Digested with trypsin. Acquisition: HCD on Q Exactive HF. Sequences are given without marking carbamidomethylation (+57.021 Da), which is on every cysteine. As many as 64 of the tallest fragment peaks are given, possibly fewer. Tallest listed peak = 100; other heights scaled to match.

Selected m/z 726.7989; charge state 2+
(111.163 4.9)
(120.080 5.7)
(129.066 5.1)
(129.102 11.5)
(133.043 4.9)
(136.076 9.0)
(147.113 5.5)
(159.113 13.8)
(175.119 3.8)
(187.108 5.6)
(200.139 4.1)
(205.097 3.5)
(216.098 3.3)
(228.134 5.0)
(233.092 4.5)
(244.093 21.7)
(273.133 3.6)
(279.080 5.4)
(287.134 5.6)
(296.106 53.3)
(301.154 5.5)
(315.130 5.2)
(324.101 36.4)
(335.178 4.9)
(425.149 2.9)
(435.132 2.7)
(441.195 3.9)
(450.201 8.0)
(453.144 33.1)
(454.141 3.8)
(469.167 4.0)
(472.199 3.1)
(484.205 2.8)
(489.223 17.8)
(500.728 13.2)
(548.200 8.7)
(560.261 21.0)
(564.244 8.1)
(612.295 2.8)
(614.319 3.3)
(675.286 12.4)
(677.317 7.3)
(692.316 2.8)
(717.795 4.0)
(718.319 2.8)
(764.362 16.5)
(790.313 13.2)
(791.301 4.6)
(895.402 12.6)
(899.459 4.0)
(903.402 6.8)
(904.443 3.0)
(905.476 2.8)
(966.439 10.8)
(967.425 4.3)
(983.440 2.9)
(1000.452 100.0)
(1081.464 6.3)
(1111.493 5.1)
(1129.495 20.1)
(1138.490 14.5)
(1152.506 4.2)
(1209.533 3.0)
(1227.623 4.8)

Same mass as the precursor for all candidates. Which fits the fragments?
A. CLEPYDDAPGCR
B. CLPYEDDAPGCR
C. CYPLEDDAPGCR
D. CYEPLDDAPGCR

D
Matching the b and y ions to the spectrum gives 5 for A, 5 for B, 7 for C and 11 for D.

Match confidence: 99%
Marked peaks:
  133.04 a1
  136.08 immonium Y
  175.12 y1
  296.11 a2
  324.10 b2
  425.15 a3
  435.13 b3-H2O
  441.20 int. PLDD
  453.14 b3
  472.20 y4-NH3
  489.22 y4
  500.73 y9 2+
  560.26 y5
  675.29 y6
  717.80 precursor-H2O 2+
  790.31 y7
  903.40 y8
  1000.45 y9
  1129.50 y10